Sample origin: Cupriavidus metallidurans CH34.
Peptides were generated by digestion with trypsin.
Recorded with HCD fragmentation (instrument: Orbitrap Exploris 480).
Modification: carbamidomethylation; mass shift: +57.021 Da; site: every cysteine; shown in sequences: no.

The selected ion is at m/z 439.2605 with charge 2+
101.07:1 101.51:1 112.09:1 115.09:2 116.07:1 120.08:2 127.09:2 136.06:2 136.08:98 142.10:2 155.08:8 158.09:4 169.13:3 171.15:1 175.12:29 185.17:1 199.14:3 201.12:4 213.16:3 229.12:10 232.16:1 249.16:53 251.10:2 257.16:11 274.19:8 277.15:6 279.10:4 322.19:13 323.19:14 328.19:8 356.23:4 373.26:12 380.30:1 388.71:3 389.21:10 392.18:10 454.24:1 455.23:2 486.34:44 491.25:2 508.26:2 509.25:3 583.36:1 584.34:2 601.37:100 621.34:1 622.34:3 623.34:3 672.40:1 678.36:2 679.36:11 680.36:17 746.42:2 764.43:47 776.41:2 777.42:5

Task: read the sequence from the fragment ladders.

The precursor at m/z 439.2605 with charge 2+ has a neutral mass of 876.506 Da.

Reading the y ions from the C-terminus, with water plus a proton (19.018) as the start:
y1 175.12: +156.10 = R
y2 274.19: +99.07 = V
y3 373.26: +99.07 = V
y4 486.34: +113.08 = L/I
y5 601.37: +115.03 = D
y6 764.43: +163.06 = Y
From the last y ion up to MH+: 113.08 = L/I

For the b series, read from the N-terminus and start from a proton (1.007):
b2 277.15: +276.14 = tentatively L/I + Y, order unknown
b3 392.18: +115.03 = D

The matched peptide reads LYDLVVR and has a calculated mass of 876.507 Da. Note that the steps do not separate L from I.

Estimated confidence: confident, 99%
Peak assignments: y1 at 175.12, y2 at 274.19, y3 at 373.26, y4 at 486.34, y5 at 601.37, y6 at 764.43, b2 at 277.15, b3 at 392.18, y1-NH3 at 158.09, y2-NH3 at 257.16, y3-NH3 at 356.23, y5-H2O at 583.36, y5-NH3 at 584.34, y6-H2O at 746.42, a2 at 249.16, internal-VV-CO at 171.15, internal-LV-CO at 185.17, internal-VV at 199.14, internal-DL-CO at 201.12, internal-LV at 213.16, internal-DL at 229.12, internal-YD-CO at 251.10, internal-YD at 279.10, internal-DLV at 328.19, internal-YDLV at 491.25, imm R-NH3 at 112.09, imm Y at 136.08